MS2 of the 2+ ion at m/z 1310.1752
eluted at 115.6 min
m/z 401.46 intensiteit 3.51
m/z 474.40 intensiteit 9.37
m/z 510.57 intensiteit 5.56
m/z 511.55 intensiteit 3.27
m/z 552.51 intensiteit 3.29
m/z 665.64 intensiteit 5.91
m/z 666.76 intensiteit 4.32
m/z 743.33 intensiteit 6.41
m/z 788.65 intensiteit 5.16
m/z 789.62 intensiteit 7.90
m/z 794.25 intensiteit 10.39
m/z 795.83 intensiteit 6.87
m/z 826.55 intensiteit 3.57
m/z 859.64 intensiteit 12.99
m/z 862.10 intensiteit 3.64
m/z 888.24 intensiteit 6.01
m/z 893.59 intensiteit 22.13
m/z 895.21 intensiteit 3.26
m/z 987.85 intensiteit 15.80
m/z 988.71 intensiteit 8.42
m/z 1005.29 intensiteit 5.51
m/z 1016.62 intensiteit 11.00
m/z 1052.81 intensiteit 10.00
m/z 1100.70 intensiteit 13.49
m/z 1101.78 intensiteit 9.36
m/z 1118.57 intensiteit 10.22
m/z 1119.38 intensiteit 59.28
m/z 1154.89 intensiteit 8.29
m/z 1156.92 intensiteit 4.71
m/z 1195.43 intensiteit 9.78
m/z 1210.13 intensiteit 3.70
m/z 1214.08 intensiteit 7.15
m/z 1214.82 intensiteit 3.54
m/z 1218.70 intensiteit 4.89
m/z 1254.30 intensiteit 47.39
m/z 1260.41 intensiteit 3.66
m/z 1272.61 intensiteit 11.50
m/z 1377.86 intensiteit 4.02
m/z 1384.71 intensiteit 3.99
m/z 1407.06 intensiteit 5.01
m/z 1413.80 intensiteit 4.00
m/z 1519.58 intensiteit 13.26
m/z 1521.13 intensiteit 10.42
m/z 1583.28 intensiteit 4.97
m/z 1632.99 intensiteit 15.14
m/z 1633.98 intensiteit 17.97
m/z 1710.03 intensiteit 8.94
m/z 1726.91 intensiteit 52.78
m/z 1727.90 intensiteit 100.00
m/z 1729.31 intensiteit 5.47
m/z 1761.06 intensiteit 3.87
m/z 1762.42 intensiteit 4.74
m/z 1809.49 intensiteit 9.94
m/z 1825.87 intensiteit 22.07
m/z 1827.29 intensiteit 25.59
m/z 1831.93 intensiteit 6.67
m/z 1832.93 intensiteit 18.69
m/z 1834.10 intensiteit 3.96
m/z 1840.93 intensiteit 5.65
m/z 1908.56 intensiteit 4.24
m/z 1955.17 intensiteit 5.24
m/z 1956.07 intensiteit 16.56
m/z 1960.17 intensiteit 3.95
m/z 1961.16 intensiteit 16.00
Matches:
  (+42.01)-AAQAPAIEVPTDAELLQAQADLWR	high, 99%
PTMs: acetylation on the N-terminus
Explained intensity: 35%
Bond coverage: 12 of 23
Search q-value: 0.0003
Peak annotations: 474.40 y3, 552.51 b6, 665.64 b7, 788.65 y6, 794.25 b8, 859.64 y7, 893.59 b9, 987.85 y8, 988.71 y8 13C, 1100.70 y9, 1101.78 y9 13C, 1118.57 y20 2+, 1413.80 y12, 1632.99 b16, 1633.98 b16 13C, 1710.03 y15-NH3, 1726.91 y15, 1761.06 b17, 1825.87 y16, 1831.93 b18, 1955.17 y17, 1960.17 b19

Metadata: The study covers Triticum aestivum and [Pennisetum] glaucum subsp. monodii. The proteins had been digested by trypsin. Acquisition details: instrument LTQ Orbitrap Elite, fragmentation CID. Expect fragment mass errors of up to 0.5 m/z.